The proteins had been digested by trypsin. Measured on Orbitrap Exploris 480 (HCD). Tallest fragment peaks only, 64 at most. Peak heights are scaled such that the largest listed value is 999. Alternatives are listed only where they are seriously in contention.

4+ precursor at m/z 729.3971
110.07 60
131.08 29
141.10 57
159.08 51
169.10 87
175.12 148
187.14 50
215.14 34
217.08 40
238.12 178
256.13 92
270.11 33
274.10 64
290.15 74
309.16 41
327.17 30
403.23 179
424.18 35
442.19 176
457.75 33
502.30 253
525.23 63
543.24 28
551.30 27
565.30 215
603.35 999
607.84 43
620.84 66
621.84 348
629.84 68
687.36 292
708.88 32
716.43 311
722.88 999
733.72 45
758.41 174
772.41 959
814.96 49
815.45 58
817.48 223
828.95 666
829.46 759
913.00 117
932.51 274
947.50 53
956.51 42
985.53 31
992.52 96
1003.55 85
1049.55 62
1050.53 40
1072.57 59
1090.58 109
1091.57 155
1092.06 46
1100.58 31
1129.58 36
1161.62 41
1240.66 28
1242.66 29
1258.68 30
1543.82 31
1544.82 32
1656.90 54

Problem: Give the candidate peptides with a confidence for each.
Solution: {"LYRPFSVEHLMAVLPASADTITVLDR": "confident, 99%"}

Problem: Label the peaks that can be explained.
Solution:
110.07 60 Imm-H
131.08 29 AS-CO internal
141.10 57 PA-CO internal
159.08 51 AS internal
169.10 87 PA internal
175.12 148 y1
187.14 50 TI-CO internal
215.14 34 TI internal
217.08 40 DT internal
238.12 178 PAS-H2O internal
256.13 92 PAS internal
270.11 33 none
274.10 64 SAD internal
290.15 74 y2
309.16 41 none
327.17 30 PASA internal
403.23 179 y3
424.18 35 none
442.19 176 PASAD internal
457.75 33 y8-H2O++
502.30 253 y4
525.23 63 none
543.24 28 PASADT internal
551.30 27 none
565.30 215 b9++
603.35 999 y5
607.84 43 none
620.84 66 y12-H2O++
621.84 348 b10++
629.84 68 y12++
687.36 292 b11++
708.88 32 none
716.43 311 y6
722.88 999 b12++
733.72 45 b20+++
758.41 174 none
772.41 959 b13++
814.96 49 none
815.45 58 none
817.48 223 y7
828.95 666 b14++
829.46 759 b14++ isotope
913.00 117 b16++
932.51 274 y8
947.50 53 none
956.51 42 b17++
985.53 31 y9-H2O
992.52 96 b8
1003.55 85 y9
1049.55 62 b19++
1050.53 40 none
1072.57 59 y10-H2O
1090.58 109 y10
1091.57 155 none
1092.06 46 none
1100.58 31 none
1129.58 36 b9
1161.62 41 y11
1240.66 28 y12-H2O
1242.66 29 none
1258.68 30 y12
1543.82 31 b13
1544.82 32 b13 isotope
1656.90 54 b14

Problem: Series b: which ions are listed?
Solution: b8, b9, b10, b11, b12, b13, b14, b16, b17, b19 and b20.

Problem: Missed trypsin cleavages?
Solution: None.

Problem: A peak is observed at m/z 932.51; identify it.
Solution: That peak, m/z 932.51, is y8: the last 8 residues (DTITVLDR), charge 1+.

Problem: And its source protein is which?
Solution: Pyruvate:ferredoxin oxidoreductase (poR, Q726T1, Nitratidesulfovibrio vulgaris), residues 304 to 329.